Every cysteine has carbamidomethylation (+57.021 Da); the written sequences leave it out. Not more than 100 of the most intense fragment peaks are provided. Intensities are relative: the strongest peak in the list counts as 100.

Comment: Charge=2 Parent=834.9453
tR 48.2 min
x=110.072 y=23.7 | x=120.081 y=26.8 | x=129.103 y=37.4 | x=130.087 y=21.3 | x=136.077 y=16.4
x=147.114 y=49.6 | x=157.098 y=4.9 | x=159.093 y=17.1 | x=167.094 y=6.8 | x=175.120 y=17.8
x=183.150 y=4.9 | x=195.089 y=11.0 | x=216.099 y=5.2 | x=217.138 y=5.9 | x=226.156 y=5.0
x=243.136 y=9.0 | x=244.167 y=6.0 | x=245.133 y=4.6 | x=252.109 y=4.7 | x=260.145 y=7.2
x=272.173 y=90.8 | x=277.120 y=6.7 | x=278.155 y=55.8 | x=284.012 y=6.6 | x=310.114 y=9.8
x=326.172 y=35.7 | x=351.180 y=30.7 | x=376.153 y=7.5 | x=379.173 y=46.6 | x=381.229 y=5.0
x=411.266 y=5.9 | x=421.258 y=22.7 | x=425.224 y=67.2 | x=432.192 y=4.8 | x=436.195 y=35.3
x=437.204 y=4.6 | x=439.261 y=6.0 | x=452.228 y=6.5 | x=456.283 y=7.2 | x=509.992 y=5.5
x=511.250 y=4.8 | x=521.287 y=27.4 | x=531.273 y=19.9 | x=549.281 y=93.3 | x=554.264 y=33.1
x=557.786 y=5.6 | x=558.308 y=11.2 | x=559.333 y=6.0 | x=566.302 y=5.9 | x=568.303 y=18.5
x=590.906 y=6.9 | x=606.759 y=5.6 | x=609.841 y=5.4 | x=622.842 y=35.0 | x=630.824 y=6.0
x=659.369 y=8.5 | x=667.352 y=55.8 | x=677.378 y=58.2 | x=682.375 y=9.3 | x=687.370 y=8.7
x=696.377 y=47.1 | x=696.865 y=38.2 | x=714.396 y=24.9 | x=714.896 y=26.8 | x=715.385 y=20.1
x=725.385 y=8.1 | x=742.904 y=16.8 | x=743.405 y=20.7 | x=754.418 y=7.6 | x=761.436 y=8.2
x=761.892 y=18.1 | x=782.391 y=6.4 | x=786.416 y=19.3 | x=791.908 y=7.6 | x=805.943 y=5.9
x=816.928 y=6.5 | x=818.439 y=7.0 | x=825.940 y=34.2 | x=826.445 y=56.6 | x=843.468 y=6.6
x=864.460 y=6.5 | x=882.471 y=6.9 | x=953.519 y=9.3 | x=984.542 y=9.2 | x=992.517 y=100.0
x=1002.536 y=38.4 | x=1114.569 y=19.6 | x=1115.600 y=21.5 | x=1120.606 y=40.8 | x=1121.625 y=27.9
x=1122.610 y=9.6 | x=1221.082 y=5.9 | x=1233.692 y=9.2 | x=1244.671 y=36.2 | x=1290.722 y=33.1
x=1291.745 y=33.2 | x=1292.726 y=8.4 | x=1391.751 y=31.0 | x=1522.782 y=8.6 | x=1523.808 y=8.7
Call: PSGHGLKPLDIEFMK, 99%
Modified residues: none
Chemical formula: C76H121N19O21S
Matched intensity: 72%
Backbone bonds with an ion: 13 of 14
Annotation:
Imm-H: 110.07
Imm-F: 120.08
y1-H2O: 129.10
y1-NH3: 130.09
y1: 147.11
a2: 157.10
internal GH-CO: 167.09
internal GH: 195.09
internal KP: 226.16
internal IE: 243.14
internal GHG: 252.11
y2-H2O: 260.15
internal EF: 277.12
y2: 278.16
internal PLD: 326.17
a4: 351.18
b4: 379.17
y3: 425.22
b5: 436.20
internal PLDI: 439.26
a6: 521.29
b6-H2O: 531.27
b6: 549.28
y4: 554.26
b11++: 558.31
internal PLDIE: 568.30
b12++: 622.84
b7-H2O: 659.37
y5: 667.35
b7: 677.38
b13-H2O++: 687.37
b13++: 696.38
y12++: 714.40
y12++ 13C: 714.90
y13++: 742.90
y13++ 13C: 743.41
b14++: 761.89
y6: 782.39
y14++: 786.42
precursor-H2O++: 825.94
precursor-NH3++: 826.45
b10-H2O: 984.54
y8: 992.52
b10: 1002.54
b11: 1115.60
y9: 1120.61
y10: 1233.69
b12: 1244.67
y11: 1290.72
b13: 1391.75
b14: 1522.78

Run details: This sample is of Homo sapiens origin. The technique used to fragment the peptides was HCD.